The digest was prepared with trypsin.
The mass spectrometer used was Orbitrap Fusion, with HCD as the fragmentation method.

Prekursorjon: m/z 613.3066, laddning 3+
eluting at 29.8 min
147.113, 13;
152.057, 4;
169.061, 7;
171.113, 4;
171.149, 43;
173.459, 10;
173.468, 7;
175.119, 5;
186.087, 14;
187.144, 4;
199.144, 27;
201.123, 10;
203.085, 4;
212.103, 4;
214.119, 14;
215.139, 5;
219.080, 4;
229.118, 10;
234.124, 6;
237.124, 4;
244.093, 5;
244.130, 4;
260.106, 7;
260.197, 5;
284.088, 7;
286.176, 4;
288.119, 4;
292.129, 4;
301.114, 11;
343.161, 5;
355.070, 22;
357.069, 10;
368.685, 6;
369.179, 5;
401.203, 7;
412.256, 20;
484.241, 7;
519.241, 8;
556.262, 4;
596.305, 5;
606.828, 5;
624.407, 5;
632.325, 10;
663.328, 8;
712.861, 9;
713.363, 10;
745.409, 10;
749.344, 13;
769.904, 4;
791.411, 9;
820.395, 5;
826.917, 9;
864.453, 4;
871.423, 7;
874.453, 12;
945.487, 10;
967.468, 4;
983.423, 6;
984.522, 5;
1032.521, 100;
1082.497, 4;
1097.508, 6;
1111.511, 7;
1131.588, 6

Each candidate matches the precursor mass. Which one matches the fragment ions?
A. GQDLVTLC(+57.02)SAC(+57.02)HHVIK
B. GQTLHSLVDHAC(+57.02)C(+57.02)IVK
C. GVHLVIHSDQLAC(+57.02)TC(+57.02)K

GQDLVTLC(+57.02)SAC(+57.02)HHVIK, candidate A.

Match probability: 99%
Assigned peaks: y1 = 147.11, y2 = 260.20, y7 = 864.45, y9 = 1111.51, y9²⁺ = 556.26, y11²⁺ = 663.33, y12²⁺ = 712.86, y14²⁺ = 826.92, b2 = 186.09, b3 = 301.11, b2-NH3 = 169.06, b3-NH3 = 284.09, b6-H2O = 596.31, y12²⁺ M+1 = 713.36